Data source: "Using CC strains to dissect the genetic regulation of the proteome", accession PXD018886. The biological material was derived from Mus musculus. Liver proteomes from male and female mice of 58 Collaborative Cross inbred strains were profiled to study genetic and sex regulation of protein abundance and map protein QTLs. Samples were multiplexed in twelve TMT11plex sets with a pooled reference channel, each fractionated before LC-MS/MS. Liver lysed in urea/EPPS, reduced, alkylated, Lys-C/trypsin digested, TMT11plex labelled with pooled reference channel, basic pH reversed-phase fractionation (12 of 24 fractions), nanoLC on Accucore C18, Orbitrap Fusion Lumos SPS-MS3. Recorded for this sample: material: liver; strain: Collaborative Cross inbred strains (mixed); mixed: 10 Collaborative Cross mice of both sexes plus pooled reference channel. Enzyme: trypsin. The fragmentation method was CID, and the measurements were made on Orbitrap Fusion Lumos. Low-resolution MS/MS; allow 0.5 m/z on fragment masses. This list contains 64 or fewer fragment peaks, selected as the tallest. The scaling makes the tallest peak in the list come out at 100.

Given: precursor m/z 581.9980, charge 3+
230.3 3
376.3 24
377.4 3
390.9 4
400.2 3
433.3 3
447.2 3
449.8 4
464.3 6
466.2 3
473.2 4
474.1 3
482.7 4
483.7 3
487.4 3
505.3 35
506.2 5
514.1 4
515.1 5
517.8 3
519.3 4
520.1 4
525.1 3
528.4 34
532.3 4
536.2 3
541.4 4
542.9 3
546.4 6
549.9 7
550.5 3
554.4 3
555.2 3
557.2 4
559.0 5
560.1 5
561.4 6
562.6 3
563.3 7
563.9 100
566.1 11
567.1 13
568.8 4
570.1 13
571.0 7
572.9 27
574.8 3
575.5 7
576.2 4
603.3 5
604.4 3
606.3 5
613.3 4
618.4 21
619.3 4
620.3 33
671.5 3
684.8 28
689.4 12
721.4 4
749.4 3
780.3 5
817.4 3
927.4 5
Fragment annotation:
376.3,y1+
505.3,y2+
618.4,y3+
689.4,y4+
817.4,y5+
927.4,b6+
464.3,b6++
528.4,b7++
563.9,b8++
620.3,b9++
684.8,b10++
377.4,y1+ iso1
506.2,y2+ iso1
619.3,y3+ iso1
Putative peptide: (tmt)-HGNEIFQALEK(tmt)
Reliability: very strong
Other candidates: nothing close
Mods: a TMT 6/10/11-plex tag on the N-terminus and a TMT 6/10/11-plex tag on K11 | Elemental formula: C73[13C]8H128N18[15N]2O22 | Mass error: +0.0 ppm | Bond coverage: 5 of 10 | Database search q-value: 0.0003 | Source protein: Docking protein 2 (Dok2, O70469) | Residues: 232-242 | Protein's organism: Mus musculus | Observed mass: 1742.972 Da